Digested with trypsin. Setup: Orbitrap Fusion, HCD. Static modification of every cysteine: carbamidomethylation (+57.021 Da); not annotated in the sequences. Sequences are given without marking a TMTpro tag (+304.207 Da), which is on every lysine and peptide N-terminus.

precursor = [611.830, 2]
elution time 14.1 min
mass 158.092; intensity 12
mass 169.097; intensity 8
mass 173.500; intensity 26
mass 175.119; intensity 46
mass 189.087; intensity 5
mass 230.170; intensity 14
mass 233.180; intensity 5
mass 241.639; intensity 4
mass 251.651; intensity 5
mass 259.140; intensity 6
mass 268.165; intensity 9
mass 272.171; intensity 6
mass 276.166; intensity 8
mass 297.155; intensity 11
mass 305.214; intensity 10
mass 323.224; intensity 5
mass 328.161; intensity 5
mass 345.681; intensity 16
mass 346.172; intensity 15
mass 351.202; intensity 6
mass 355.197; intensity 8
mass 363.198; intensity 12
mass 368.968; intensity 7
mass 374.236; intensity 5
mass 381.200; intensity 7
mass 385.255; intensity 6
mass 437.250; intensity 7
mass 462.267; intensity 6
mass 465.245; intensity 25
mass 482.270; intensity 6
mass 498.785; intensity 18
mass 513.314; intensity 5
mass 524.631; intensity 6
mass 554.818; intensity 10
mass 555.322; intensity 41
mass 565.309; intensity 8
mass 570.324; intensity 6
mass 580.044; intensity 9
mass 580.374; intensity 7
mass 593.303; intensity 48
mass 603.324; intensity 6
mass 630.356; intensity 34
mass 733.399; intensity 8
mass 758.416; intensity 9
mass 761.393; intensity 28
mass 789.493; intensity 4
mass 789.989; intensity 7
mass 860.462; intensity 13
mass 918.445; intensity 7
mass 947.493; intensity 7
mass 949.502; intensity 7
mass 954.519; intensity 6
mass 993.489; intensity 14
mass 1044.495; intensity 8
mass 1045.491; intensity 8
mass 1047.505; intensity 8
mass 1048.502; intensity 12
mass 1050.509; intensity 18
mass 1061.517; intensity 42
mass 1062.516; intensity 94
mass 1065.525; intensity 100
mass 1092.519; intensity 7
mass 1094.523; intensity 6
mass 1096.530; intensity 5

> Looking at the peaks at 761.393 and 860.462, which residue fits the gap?
A difference of 99.069 is observed; it matches valine (V), residue mass 99.068.

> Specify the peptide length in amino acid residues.
A total of 8 residues.

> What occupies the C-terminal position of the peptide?
That is arginine (R).

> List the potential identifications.
CQPAVSTR 99%

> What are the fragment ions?
175.119 y1 +R, 276.166 y2 +T, 363.198 y3 +S, 462.267 y4 +V, 630.356 y6 +PA, 758.416 y7 +Q, 465.245 b1 +C, 593.303 b2 +Q, 761.393 b4 +PA, 860.462 b5 +V, 947.493 b6 +S, 158.092 y1-NH3, 259.140 y2-NH3, 346.172 y3-NH3, 437.250 a1, 565.309 a2, 733.399 a4, 268.165 internal-PAV, 297.155 internal-QPA, 355.197 internal-PAVS, 305.214 cleaved tag

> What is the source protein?
Family with sequence similarity 114, member A2 (Fam114a2, A0ABK0LAK6), residues 42 to 49.

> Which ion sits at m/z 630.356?
m/z 630.356 is labelled y6, which refers to the last 6 residues (PAVSTR), charge 1+.